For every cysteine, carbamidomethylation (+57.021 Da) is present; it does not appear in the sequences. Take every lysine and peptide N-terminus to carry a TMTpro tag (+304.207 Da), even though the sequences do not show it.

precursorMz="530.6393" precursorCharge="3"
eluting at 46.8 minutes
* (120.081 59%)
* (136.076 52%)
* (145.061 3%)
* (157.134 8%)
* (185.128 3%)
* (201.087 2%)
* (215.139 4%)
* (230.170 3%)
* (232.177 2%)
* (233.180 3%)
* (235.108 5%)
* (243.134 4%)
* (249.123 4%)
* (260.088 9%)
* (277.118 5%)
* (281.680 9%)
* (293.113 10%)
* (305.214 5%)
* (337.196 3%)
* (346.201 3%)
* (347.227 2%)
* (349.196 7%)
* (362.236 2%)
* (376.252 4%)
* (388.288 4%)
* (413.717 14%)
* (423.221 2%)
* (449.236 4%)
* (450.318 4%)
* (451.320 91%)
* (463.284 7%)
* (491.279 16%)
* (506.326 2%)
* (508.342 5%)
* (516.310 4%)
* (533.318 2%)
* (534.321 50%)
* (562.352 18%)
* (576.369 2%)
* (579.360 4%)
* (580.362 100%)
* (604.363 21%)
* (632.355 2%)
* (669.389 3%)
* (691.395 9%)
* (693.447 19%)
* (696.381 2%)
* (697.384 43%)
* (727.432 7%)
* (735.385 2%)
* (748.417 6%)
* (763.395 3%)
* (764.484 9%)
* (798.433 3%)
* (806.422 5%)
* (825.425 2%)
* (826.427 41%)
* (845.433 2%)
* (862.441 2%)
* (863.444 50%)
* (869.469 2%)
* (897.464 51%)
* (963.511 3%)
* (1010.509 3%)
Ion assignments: 136.076 [imm(Y)], 157.134 [int. AL-CO], 185.128 [int. AL], 201.087 [int. EA], 215.139 [int. LE-CO], 235.108 [int. AY], 243.134 [int. LE], 281.680 [y(2)-H2O++], 293.113 [int. YE], 305.214 [whole tag], 347.227 [y(3)++], 376.252 [b(1)], 451.320 [y(1)], 463.284 [b(2)], 506.326 [a(3)], 516.310 [b(3)-H2O], 534.321 [b(3)], 562.352 [y(2)-H2O], 580.362 [y(2)], 669.389 [a(4)], 693.447 [y(3)], 697.384 [b(4)], 764.484 [y(4)], 798.433 [a(5)], 826.427 [b(5)], 869.469 [a(6)], 897.464 [b(6)]
Possible identities:
  ASAYEALEK 99%
Intensity explained: 66%
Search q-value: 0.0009
From protein: Mitochondrial import receptor subunit TOM34 (Tomm34, Q9CYG7)
Organism: Mus musculus
Neutral mass: 1588.896 Da

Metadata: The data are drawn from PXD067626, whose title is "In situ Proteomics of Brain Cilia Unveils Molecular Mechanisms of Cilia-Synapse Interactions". Organism(s): Mus musculus. Conditions of this sample: extract: streptavidin-enriched biotinylated proteins; fraction: fraction 4. Proteins were digested with trypsin. How were the ions fragmented? By HCD.